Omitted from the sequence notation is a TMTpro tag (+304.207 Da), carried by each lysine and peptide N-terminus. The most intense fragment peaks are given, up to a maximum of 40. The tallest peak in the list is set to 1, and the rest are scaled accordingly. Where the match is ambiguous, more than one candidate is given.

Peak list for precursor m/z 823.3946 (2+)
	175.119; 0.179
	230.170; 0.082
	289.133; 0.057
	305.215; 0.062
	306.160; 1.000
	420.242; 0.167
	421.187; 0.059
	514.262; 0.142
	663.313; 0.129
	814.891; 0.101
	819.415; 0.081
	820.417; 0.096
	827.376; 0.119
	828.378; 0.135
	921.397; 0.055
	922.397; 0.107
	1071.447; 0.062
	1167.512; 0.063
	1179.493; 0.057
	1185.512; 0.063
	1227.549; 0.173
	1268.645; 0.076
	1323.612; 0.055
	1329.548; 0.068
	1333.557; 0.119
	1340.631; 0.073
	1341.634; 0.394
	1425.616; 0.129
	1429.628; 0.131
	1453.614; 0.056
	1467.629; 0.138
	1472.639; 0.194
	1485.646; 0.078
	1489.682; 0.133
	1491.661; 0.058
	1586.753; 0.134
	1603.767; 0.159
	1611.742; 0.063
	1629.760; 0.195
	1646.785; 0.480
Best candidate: DYEDLREDMR
How sure: 0.98
Runners-up: nothing close
Theoretical neutral mass: 1644.7738 Da | Explained intensity: 35% | Bond coverage: 5 of 9 | Measured neutral mass: 1644.775 Da | Residues the ladder does not order: Y2-D4, L5-E7
Interpreted peaks:
y1 175.119
y2-NH3 289.133
cleaved tag 305.215
y2 306.160
b1 420.242
y3 421.187
int. EDLR 514.262
y6 819.415
b4 827.376
b8-NH3 1323.612
b8 1340.631

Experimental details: The sample derives from Homo sapiens. Peptides were generated by digestion with trypsin. These spectra were measured on Q Exactive HF-X. Note that fragments of known charge are reported as if singly charged.